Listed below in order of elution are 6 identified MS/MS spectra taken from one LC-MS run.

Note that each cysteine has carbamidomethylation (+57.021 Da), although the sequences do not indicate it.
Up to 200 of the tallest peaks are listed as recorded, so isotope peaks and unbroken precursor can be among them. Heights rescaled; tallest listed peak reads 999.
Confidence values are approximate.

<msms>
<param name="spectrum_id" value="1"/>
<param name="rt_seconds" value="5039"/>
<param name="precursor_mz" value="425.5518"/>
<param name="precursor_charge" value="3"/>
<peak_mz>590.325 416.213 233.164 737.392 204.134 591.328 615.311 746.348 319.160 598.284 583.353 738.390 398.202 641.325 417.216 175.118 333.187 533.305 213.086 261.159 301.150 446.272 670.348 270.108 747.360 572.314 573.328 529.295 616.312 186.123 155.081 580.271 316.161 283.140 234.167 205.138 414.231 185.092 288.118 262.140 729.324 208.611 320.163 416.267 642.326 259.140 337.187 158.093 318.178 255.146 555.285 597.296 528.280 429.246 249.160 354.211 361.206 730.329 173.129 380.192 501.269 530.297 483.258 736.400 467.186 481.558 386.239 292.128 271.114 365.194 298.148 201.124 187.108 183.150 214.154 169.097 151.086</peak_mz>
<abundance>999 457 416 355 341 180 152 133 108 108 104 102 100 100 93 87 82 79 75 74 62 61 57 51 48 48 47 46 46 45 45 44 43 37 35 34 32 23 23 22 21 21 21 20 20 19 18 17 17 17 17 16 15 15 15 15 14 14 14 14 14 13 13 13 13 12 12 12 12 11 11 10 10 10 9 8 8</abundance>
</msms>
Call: KGDLSNMIPDGK (firm)
Molecular formula: C53H91N15O19S; Calculated mass: 1273.6336 Da; Organism: Pseudomonas aeruginosa; Observed mass: 1273.634 Da
Peak assignments: 204.134 y2, 319.160 y3, 416.213 y4, 208.611 y4++, 529.295 y5, 186.123 b2, 301.150 b3, 414.231 b4, 501.269 b5, 615.311 b6, 746.348 b7, 187.108 y2-NH3, 398.202 y4-H2O, 169.097 b2-NH3, 283.140 b3-H2O, 483.258 b5-H2O, 597.296 b6-H2O, 598.284 b6-NH3, 729.324 b7-NH3, 386.239 a4, 270.108 int(PDG), 205.138 y2 isotope, 271.114 int(PDG) isotope, 320.163 y3 isotope, 417.216 y4 isotope, 530.297 y5 isotope, 616.312 b6 isotope, 730.329 b7-NH3 isotope
Likely also present: LFGSIGTR/2 at m/z 425.74, with 175.118 y1, 261.159 b2, 318.178 b3, 333.187 y3, 446.272 y4, 533.305 y5, 590.325 y6, 737.392 y7

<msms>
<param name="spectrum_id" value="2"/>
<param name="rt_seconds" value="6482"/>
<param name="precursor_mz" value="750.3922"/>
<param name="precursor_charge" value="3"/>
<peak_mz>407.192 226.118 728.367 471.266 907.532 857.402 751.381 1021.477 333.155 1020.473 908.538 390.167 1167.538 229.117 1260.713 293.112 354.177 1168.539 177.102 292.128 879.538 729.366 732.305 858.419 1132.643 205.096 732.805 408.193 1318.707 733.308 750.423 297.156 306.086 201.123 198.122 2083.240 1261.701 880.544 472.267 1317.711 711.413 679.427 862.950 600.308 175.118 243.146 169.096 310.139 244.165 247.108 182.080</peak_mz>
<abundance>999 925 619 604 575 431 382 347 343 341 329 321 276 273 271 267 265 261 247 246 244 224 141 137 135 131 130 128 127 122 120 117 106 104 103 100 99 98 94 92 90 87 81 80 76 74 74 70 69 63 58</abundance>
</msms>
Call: VEVNLRPVPGAQGPAQTQPQY (good)
Molecular formula: C99H157N29O31; Calculated mass: 2248.1600 Da; Organism: Pseudomonas aeruginosa; Observed mass: 2248.155 Da
Peak assignments: 182.080 y1, 310.139 y2, 407.192 y3, 229.117 b2, 711.413 b6, 907.532 b8, 1132.643 b11, 1260.713 b12, 1317.711 b13, 292.128 y2-H2O, 293.112 y2-NH3, 390.167 y3-NH3, 201.123 a2, 879.538 a8, 226.118 int(PGA), 297.156 int(PAQ), 354.177 int(QPQ), 408.193 y3 isotope, 880.544 a8 isotope, 908.538 b8 isotope, 1318.707 b13 isotope
Likely also present: GFQFYEGAEPAQR/2 at m/z 750.35, with 175.118 y1, 205.096 b2, 333.155 b3, 471.266 y4, 600.308 y5, 728.367 y7, 857.402 y8, 1020.473 y9, 1167.538 y10

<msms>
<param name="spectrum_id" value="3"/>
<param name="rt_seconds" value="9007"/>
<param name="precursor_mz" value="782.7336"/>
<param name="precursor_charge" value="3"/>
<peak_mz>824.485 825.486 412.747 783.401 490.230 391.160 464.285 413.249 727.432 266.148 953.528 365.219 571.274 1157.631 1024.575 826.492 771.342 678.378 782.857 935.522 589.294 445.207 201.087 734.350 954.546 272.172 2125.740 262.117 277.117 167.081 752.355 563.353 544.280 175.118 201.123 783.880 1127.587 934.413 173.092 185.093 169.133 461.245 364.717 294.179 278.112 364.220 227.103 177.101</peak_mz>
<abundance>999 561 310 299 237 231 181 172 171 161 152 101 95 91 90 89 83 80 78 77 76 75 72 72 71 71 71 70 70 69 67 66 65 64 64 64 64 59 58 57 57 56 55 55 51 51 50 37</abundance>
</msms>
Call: GGFEVVYPSVSAEAEPPVAVVDK (good)
Molecular formula: C107H164N24O35; Calculated mass: 2345.1791 Da; Organism: Pseudomonas aeruginosa; Observed mass: 2345.179 Da
Peak assignments: 727.432 y7, 364.220 y7++, 824.485 y8, 412.747 y8++, 953.528 y9, 1024.575 y10, 262.117 b3, 391.160 b4, 490.230 b5, 589.294 b6, 752.355 b7, 935.522 y9-H2O, 734.350 b7-H2O, 167.081 int(PS-H2O), 173.092 int(AE-CO), 185.093 int(PS), 201.087 int(AE), 227.103 int(EP), 277.117 int(FE), 294.179 int(PPV), 365.219 int(PPVA), 464.285 int(PPVAV), 563.353 int(PPVAVV), 571.274 int(PSVSAE), 413.249 y8++ isotope, 825.486 y8 isotope, 826.492 y8 2nd isotope

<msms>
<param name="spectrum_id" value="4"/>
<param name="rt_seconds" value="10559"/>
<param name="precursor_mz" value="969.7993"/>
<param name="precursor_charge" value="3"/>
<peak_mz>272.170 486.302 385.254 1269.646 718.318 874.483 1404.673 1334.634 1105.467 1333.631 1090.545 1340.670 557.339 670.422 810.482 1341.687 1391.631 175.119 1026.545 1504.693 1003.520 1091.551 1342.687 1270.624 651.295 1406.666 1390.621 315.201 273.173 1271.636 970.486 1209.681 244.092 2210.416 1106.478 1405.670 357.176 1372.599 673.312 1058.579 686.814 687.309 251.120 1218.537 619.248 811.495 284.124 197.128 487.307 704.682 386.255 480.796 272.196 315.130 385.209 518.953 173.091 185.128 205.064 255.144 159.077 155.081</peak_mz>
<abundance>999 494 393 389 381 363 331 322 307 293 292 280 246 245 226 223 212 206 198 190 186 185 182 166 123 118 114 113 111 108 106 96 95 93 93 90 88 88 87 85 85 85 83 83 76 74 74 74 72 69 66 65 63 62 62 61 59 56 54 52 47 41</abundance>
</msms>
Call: FMGPEGVGNSEITAIAGDASEGM(+15.99)LATLPR (firm)
Molecular formula: C123H199N33O44S2; Calculated mass: 2906.3790 Da; Organism: Pseudomonas aeruginosa; Observed mass: 2906.376 Da
Peak assignments: 175.119 y1, 272.170 y2, 385.254 y3, 486.302 y4, 557.339 y5, 670.422 y6, 874.483 y8, 1003.520 y9, 1090.545 y10, 1333.631 y13, 1404.673 y14, 619.248 b6, 718.318 b7, 1105.467 b11, 1218.537 b12, 1390.621 b14, 255.144 y2-NH3, 810.482 y8-CH4SO, 1269.646 y13-CH4SO, 1340.670 y14-CH4SO, 1372.599 b14-H2O, 251.120 a2, 155.081 int(GP), 159.077 int(AS), 173.091 int(TA), 185.128 int(AI), 205.064 int(GM(+15.99)), 244.092 int(AGD), 284.124 int(GPE), 315.130 int(AGDA), 357.176 int(IAGD), 273.173 y2 isotope, 386.255 y3 isotope, 487.307 y4 isotope, 1091.551 y10 isotope, 1106.478 b11 isotope, 1334.634 y13 isotope, 1405.670 y14 isotope, 1406.666 y14 2nd isotope

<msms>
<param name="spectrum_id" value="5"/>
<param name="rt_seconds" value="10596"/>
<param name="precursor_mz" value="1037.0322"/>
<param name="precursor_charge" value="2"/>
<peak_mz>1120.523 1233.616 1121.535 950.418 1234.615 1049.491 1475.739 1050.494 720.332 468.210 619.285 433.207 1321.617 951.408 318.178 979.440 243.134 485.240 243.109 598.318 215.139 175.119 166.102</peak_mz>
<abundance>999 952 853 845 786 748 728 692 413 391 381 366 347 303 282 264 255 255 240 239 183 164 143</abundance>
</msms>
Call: IEQNLELLAVTETWDNGK (firm)
Molecular formula: C91H145N23O32; Calculated mass: 2072.0426 Da; Observed mass: 2072.050 Da
Peak assignments: 318.178 y3, 433.207 y4, 619.285 y5, 720.332 y6, 950.418 y8, 1049.491 y9, 1120.523 y10, 1233.616 y11, 1475.739 y13, 243.134 b2, 485.240 b4, 598.318 b5, 468.210 b4-NH3, 215.139 a2, 243.109 int(QN), 1050.494 y9 isotope, 1121.535 y10 isotope, 1234.615 y11 isotope

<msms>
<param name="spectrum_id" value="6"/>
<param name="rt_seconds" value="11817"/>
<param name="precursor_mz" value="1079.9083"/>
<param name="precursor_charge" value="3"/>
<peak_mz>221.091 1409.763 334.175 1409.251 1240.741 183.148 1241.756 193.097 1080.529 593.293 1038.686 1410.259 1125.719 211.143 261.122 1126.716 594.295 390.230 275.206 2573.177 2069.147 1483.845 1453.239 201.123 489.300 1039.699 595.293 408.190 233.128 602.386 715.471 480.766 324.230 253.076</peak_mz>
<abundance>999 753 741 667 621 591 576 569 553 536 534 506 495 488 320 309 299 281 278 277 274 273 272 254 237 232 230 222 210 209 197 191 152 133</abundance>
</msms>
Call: GYLSPYFVNKPDTMAAELDSPLLLLVDKK (good)
Molecular formula: C150H237N33O44S; Calculated mass: 3236.7043 Da; Organism: Pseudomonas aeruginosa; Observed mass: 3236.703 Da
Peak assignments: 275.206 y2, 390.230 y3, 489.300 y4, 602.386 y5, 715.471 y6, 1038.686 y9, 1125.719 y10, 1240.741 y11, 1409.251 y25++, 221.091 b2, 334.175 b3, 193.097 a2, 183.148 int(PL-CO), 201.123 int(LS), 211.143 int(PL), 233.128 int(PY-CO), 261.122 int(PY), 408.190 int(PYF), 1039.699 y9 isotope, 1126.716 y10 isotope, 1409.763 y25++ isotope, 1410.259 y25++ 2nd isotope

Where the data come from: Sample species: Pseudomonas aeruginosa PAO1. Proteomic study of how zinc availability affects Pseudomonas aeruginosa, comparing cultures grown in M9 minimal medium with or without 14.2 µM added Zn2+. Strain MPAO1 and a cntM knockout unable to make the zinc-complexing metabolite pseudopaline were used, with biological triplicates analysed by both DDA and DIA. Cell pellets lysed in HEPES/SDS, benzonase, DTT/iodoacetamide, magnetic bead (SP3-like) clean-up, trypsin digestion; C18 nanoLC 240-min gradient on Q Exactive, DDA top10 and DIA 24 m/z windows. Experimental condition: material: cells; medium: M9 minimal medium; time: 16 h (mid-log phase). The peptides result from digestion with trypsin. Spectrometer: Q Exactive.